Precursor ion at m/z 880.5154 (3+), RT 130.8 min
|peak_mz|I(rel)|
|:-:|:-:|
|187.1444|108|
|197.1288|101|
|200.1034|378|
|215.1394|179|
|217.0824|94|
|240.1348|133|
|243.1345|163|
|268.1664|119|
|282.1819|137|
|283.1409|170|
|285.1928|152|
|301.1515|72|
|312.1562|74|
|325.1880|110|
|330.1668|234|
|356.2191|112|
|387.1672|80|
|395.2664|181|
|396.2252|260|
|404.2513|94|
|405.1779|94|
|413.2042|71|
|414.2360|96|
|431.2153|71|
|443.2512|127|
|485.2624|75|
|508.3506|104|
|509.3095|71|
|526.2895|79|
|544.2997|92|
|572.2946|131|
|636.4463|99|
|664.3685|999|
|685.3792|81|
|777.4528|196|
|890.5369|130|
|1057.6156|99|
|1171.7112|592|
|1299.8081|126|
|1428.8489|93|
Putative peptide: AGALTISEIIELEKPAIIIPYGSIK [probable, 90%]
PTMs: none | Calculated monoisotopic mass: 2638.5197 Da | Precursor mass error: +1.8 ppm | Share of listed intensity explained: 77% | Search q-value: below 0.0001 | Protein match: UDP-N-acetylglucosamine--N-acetylmuramyl-(pentapeptide) pyrophosphoryl-undecaprenol N-acetylglucosamine transferase (murG, Q8R5N5) | Location: 264-288 | Measured neutral mass: 2638.524 Da | Stretches of unproven order: A1-A3, L4-T5, I6-L12, P15-I17, P20-Y21, G22-K25
Peaks accounted for: 404.2513 is y(4)+; 664.3685 is y(6)+; 777.4528 is y(7)+; 890.5369 is y(8)+; 1171.7112 is y(11)+; 1299.8081 is y(12)+; 1428.8489 is y(13)+; 200.1034 is b(3)+; 414.2360 is b(5)+; 396.2252 is b(5)-H2O+; 509.3095 is b(6)-H2O+; 187.1444 is int LT-CO; 197.1288 is int LT-H2O; 215.1394 is int LT; 217.0824 is int SE; 243.1345 is int EI; 282.1819 is int PAI; 312.1562 is int ISE-H2O; 330.1668 is int ISE; 356.2191 is int EII; 395.2664 is int PAII; 405.1779 is int PYGS; 431.2153 is int TISE; 443.2512 is int ISEI; 485.2624 is int EIIE; 508.3506 is int PAIII

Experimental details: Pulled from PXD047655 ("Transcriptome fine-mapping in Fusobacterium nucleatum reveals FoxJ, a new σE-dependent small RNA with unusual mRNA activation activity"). The sample originates from Fusobacterium nucleatum subsp. nucleatum ATCC 23726. Experimental condition: strain: ATCC 23726; material: cells; genome: NZ_CP028109.1. enzyme=trypsin. Acquisition: HCD on Orbitrap Fusion.